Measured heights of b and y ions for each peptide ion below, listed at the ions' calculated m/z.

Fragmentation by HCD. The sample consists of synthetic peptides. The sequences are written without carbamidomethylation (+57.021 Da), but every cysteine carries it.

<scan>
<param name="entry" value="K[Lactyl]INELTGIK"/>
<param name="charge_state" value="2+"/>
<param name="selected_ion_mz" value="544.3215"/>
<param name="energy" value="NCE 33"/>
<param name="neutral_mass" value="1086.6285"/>
<peak_mz>147.113 260.197 314.207 317.218 386.216 418.266 428.250 471.269 531.350 557.293 660.393 670.377 771.425 774.436 828.446 887.520 941.530</peak_mz>
<rel_int>12 3 10 13 1 16 5 1 11 4 12 1 1 100 2 28 1</rel_int>
<ann>"y(1)+" "y(2)+" "b(2)+" "y(3)+" "b(6)++" "y(4)+" "b(3)+" "b(8)++" "y(5)+" "b(4)+" "y(6)+" "b(5)+" "b(6)+" "y(7)+" "b(7)+" "y(8)+" "b(8)+"</ann>
</scan>

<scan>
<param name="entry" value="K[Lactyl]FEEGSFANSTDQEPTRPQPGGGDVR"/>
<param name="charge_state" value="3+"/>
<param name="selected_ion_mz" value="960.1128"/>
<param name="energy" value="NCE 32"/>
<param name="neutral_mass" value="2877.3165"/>
<peak_mz>175.119 252.132 274.187 348.192 389.214 393.199 441.725 446.236 477.234 503.257 560.279 606.277 618.826 657.331 663.298 683.347 693.296 747.376 750.330 785.390 804.890 855.414 882.443 897.399 898.930 955.951 968.436 991.470 1065.004 1082.479 1108.520 1111.503 1137.031 1169.511 1201.552 1236.644 1266.073 1270.559 1339.608 1352.610 1493.745 1513.644</peak_mz>
<rel_int>11 1 100 53 2 1 1 1 40 1 2 12 22 5 2 2 1 38 4 1 5 4 12 2 12 29 1 38 36 1 20 1 66 1 49 1 53 1 18 2 1 3</rel_int>
<ann>"y(1)+" "y(5)++" "y(2)+" "b(2)+" "y(3)+" "y(8)++" "y(9)++" "y(4)+" "b(3)+" "y(5)+" "y(6)+" "b(4)+" "y(12)++" "y(7)+" "b(5)+" "y(13)++" "b(12)++" "y(14)++" "b(6)+" "y(8)+" "y(15)++" "y(16)++" "y(9)+" "b(7)+" "y(17)++" "y(18)++" "b(8)+" "y(19)++" "y(20)++" "b(9)+" "y(21)++" "b(19)++" "y(22)++" "b(10)+" "y(23)++" "y(12)+" "y(24)++" "b(11)+" "y(25)++" "b(25)++" "y(14)+" "b(13)+"</ann>
</scan>

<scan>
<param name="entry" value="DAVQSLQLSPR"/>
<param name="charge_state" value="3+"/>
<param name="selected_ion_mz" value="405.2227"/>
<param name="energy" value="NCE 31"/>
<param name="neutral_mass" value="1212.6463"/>
<peak_mz>136.589 175.119 180.106 187.071 272.172 286.140 300.677 359.204 414.198 472.288 501.230 514.298 600.346 614.314 713.430 742.373 800.462 855.457</peak_mz>
<rel_int>1 100 3 33 23 17 1 39 9 51 8 3 30 5 3 2 7 1</rel_int>
<ann>"y(2)++" "y(1)+" "y(3)++" "b(2)+" "y(2)+" "b(3)+" "y(5)++" "y(3)+" "b(4)+" "y(4)+" "b(5)+" "y(9)++" "y(5)+" "b(6)+" "y(6)+" "b(7)+" "y(7)+" "b(8)+"</ann>
</scan>